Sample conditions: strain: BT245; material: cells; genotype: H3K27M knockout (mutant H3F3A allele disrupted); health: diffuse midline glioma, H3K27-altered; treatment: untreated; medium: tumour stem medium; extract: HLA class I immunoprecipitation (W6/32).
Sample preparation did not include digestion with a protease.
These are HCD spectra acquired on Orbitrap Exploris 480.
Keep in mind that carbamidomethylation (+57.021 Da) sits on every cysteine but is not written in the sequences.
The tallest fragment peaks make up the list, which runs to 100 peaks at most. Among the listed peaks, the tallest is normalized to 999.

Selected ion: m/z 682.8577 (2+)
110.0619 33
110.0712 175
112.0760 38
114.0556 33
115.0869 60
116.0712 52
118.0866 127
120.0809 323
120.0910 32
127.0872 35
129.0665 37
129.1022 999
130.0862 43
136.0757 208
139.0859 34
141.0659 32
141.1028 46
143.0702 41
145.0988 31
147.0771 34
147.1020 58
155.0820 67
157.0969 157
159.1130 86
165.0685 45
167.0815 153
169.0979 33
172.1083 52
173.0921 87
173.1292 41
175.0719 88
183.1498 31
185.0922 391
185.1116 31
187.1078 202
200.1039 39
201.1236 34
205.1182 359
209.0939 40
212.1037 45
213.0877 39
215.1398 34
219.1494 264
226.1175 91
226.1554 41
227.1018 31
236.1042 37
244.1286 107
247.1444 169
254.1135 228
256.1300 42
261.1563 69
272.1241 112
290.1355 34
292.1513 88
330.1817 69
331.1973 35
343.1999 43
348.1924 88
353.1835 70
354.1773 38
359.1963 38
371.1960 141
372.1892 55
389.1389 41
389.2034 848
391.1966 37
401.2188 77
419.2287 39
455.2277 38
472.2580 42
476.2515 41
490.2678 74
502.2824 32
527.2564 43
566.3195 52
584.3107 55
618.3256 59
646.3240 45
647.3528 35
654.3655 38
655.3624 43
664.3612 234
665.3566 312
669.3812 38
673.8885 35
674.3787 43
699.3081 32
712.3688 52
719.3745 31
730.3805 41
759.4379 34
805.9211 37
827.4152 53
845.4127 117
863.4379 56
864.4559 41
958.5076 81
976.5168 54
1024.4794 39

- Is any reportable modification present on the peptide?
  Modifications to report: none.

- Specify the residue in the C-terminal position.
  It is valine (V).

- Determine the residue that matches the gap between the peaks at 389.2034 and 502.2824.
  Observed 113.0790, residue mass 113.0841, matched to leucine or isoleucine (L/I).

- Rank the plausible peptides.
  * FVTAAQTSGLPSSV	confident, 99%

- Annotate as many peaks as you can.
  - 118.0866: y1
- 120.0809: imm(F)
- 187.1078: y2-H2O
- 205.1182: y2
- 219.1494: a2
- 226.1175: int. TAA-H2O
- 244.1286: int. TAA
- 247.1444: b2
- 254.1135: int. PSS-H2O
- 272.1241: int. PSS
- 292.1513: y3
- 330.1817: b3-H2O
- 343.1999: int. VTAA
- 348.1924: b3
- 359.1963: int. TSGL
- 371.1960: y4-H2O
- 372.1892: int. TAAQ
- 389.2034: y4
- 401.2188: b4-H2O
- 419.2287: b4
- 472.2580: b5-H2O
- 490.2678: b5
- 502.2824: y5
- 618.3256: b6
- 719.3745: b7
- 845.4127: b9-H2O
- 958.5076: b10-H2O
- 976.5168: b10

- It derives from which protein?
  Diphosphoinositol polyphosphate phosphohydrolase 2 (NUDT4, Q9NZJ9), residues 166 to 179 (shared; other genes: 1).

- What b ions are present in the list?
  b2, b3, b4, b5, b6, b7 and b10.

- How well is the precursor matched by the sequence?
  Expected m/z 682.8564; deviation +1.8 ppm.